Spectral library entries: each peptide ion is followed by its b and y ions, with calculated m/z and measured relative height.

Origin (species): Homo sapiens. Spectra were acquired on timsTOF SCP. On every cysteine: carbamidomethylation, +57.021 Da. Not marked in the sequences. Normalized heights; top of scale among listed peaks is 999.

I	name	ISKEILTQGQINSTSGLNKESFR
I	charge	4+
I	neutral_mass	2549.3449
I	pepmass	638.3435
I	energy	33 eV
# mz,RA,annotation
322.187,198,y2
329.218,264,b3
390.704,970,y6^2
393.242,507,b7^2
409.219,463,y3
457.271,66,b8^2
458.261,360,b4
475.756,455,y8^2
519.272,463,y9^2
538.262,683,y4
569.796,382,y10^2
571.345,492,b5
613.312,338,y11^2
663.375,279,b12^2
666.357,367,y5
670.334,536,y12^2
684.429,235,b6
726.876,999,y13^2
780.400,375,y6
785.477,404,b7
819.416,382,y15^2
883.445,279,y16^2
893.484,433,y7
913.535,433,b8
933.969,573,y17^2
950.505,316,y8
1037.537,213,y9
1098.615,184,b10
//

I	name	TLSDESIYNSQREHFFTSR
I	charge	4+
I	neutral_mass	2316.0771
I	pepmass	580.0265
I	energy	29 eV
# mz,RA,annotation
215.139,691,b2
363.199,563,y3
510.267,648,y4
546.241,244,b5
633.273,276,b6
647.818,999,y10^2
657.336,255,y5
704.839,627,y11^2
786.371,691,y12^2
886.429,542,y14^2
950.950,244,y15^2
//

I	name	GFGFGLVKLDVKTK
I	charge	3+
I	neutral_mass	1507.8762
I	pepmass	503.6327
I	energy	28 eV
# mz,RA,annotation
248.160,529,y2
262.119,719,b3
376.255,460,y3
416.269,500,y7^2
465.803,420,y8^2
475.324,599,y4
550.856,999,y10^2
567.321,330,b11^2
590.351,519,y5
624.390,340,y11^2
652.900,569,y12^2
703.435,300,y6
831.530,480,y7
930.598,90,y8
//

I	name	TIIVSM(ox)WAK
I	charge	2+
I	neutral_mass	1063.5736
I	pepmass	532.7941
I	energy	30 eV
# mz,RA,annotation
215.139,760,b2
328.223,802,b3
404.229,872,y3
551.265,633,y4
638.297,999,y5
737.365,971,y6
850.449,929,y7
//

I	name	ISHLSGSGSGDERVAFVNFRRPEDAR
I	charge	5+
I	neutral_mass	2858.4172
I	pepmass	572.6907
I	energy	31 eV
# mz,RA,annotation
246.156,581,y2
294.143,607,y5^2
298.164,359,b6^2
338.182,999,b3
361.183,353,y3
372.193,548,y6^2
450.244,444,y7^2
451.266,444,b4
490.226,705,y4
538.298,248,b5
587.278,516,y5
595.320,398,b6
630.334,327,y10^2
642.302,157,b13^2
703.868,300,y11^2
727.355,346,b15^2
739.387,366,y12^2
743.379,65,y6
850.424,183,b17^2
899.481,118,y7
1017.517,222,y17^2
//

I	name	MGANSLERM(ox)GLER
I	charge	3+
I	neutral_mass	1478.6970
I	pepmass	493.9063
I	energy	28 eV
# mz,RA,annotation
260.106,173,b3
304.162,130,y2
389.205,206,y6^2
417.246,112,y3
453.727,251,y7^2
474.267,230,y4
510.269,245,y8^2
553.785,239,y9^2
610.806,254,y10^2
621.302,142,y5
646.325,300,y11^2
674.836,999,y12^2
//

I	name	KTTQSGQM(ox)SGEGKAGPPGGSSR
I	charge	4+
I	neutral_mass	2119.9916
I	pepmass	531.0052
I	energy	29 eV
# mz,RA,annotation
329.169,548,y7^2
331.198,419,b3
349.183,314,y3
459.256,314,b4
463.226,612,y5
485.757,508,y11^2
546.288,379,b5
550.278,524,y12^2
560.279,338,y6
603.310,314,b6
622.305,999,y14^2
657.331,403,y7
695.823,153,y15^2
714.353,701,y8
731.368,411,b7
732.841,532,b15^2
785.390,201,y9
//

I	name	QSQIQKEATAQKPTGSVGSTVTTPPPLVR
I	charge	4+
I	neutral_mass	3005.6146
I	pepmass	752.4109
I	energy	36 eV
# mz,RA,annotation
274.187,618,y2
339.719,999,y6^2
344.156,754,b3
484.324,381,y4
543.283,681,b10^2
581.377,500,y5
671.360,182,b12^2
678.430,854,y6
713.394,354,b6
779.477,381,y7
842.437,690,b7
880.525,245,y8
891.971,418,b17^2
913.474,390,b8
963.998,436,b19^2
1014.521,218,b9
1085.559,445,b10
//

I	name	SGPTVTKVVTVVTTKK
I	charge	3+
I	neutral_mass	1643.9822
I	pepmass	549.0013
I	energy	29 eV
# mz,RA,annotation
275.208,416,y2
338.224,603,y6^2
388.747,543,y7^2
435.258,349,b9^2
442.230,275,b5
477.303,751,y4
485.782,275,b10^2
535.316,537,b11^2
543.277,416,b6
551.863,691,y10^2
576.372,999,y5
584.850,530,b12^2
602.387,416,y11^2
651.921,537,y12^2
671.372,288,b7
675.440,355,y6
702.445,261,y13^2
750.972,315,y14^2
770.441,275,b8
776.488,563,y7
779.482,309,y15^2
869.509,389,b9
875.556,60,y8
970.557,261,b10
974.624,309,y9
//

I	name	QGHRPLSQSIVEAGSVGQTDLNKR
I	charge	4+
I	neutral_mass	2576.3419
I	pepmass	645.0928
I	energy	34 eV
# mz,RA,annotation
323.188,999,y5^2
437.741,726,y7^2
452.741,670,b8^2
466.251,522,y8^2
479.247,511,b4
496.257,965,b9^2
515.786,488,y9^2
530.341,874,y4
552.799,818,b10^2
559.302,681,y10^2
587.812,840,y11^2
602.333,999,b11^2
623.331,681,y12^2
645.368,999,y5
666.855,636,b12^2
687.852,636,y13^2
689.384,363,b6
737.386,659,y14^2
746.416,556,y6
774.400,829,b15^2
823.934,568,b16^2
837.444,272,y16^2
931.496,522,y8
991.507,295,b9
1030.564,375,y9
//

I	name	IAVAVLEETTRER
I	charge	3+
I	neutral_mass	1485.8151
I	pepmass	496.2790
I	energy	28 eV
# mz,RA,annotation
284.197,639,b3
355.234,371,b4
396.204,937,y6^2
460.725,814,y7^2
517.267,783,y8^2
561.310,227,y4
566.801,752,y9^2
592.338,618,b11^2
602.320,793,y10^2
651.854,783,y11^2
662.358,371,y5
687.373,999,y12^2
791.401,113,y6
1033.527,206,y8
//

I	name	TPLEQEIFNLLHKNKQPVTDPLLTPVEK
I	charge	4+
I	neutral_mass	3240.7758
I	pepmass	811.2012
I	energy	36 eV
# mz,RA,annotation
276.155,724,y2
312.192,450,b3
441.234,252,b4
448.776,702,y8^2
472.277,746,y4
506.290,637,y9^2
569.293,714,b5
573.324,955,y5
606.348,428,y11^2
654.874,922,y12^2
686.408,593,y6
698.336,867,b6
718.383,593,b12^2
718.903,351,y13^2
782.430,966,b13^2
782.951,823,y14^2
799.492,505,y7
811.420,999,b7
839.452,505,b14^2
896.545,812,y8
903.499,516,b15^2
904.020,889,y16^2
958.488,604,b8
967.528,274,b16^2
1011.572,516,y9
1072.531,702,b9
1112.620,505,y10
1185.615,461,b10
1298.699,505,b11
//

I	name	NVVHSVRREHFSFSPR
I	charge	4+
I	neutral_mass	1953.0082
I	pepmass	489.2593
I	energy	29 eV
# mz,RA,annotation
272.172,500,y2
359.204,862,y3
439.219,322,y7^2
450.246,403,b4
506.272,999,y4
581.791,612,y9^2
593.304,709,y5
607.829,604,b10^2
659.842,508,y10^2
740.373,234,y6
798.413,161,b13^2
//